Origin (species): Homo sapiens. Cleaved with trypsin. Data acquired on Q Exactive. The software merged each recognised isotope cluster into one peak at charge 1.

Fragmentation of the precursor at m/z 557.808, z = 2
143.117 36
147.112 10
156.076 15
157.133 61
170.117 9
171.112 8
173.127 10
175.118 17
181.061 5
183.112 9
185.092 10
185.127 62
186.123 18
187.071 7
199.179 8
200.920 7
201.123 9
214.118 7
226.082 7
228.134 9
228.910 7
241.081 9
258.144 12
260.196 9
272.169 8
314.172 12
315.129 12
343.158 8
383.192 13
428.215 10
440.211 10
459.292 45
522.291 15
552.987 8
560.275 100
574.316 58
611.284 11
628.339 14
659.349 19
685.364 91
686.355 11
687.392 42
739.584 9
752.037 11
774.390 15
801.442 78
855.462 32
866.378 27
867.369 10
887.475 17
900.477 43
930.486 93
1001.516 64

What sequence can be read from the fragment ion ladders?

The precursor's neutral mass is 1113.601 Da, given m/z 557.808 and charge 2+.

The y ions, taken from the C-terminus, build up from water plus a proton (19.018):
y1 147.112: +128.094 = K
y2 260.196: +113.084 = L/I
y4 459.292: +199.096 = a gap, perhaps A + Q
y5 574.316: +115.024 = D
y6 687.392: +113.076 = L/I
y7 801.442: +114.050 = N
y8 930.486: +129.044 = E
y9 1001.516: +71.030 = A
Mass difference, last y ion to MH+: 113.09 = L/I

b ladder (N-terminus first), start = proton (1.007):
b2 185.127: +184.120 = a gap, perhaps A + L/I
b3 314.172: +129.045 = E
b4 428.215: +114.043 = N

Sequence with mass gaps: LAENLD(199.096 Da)LK. Mass does not tell L from I, so L stands for either.

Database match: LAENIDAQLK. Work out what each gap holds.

AQ accounts for the 199.096 gap (calc. 199.096).
Peptide mass: 1113.603 Da (calculated).

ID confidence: 0.99
What each peak is:
| m/z | ion |
|---|---|
| 147.112 | y1 |
| 157.133 | a2 |
| 185.127 | b2 |
| 187.071 | internal-DA |
| 228.134 | internal-NI |
| 260.196 | y2 |
| 314.172 | b3 |
| 315.129 | internal-AEN |
| 343.158 | internal-NID |
| 428.215 | b4 |
| 459.292 | y4 |
| 574.316 | y5 |
| 687.392 | y6 |
| 801.442 | y7 |
| 930.486 | y8 |
| 1001.516 | y9 |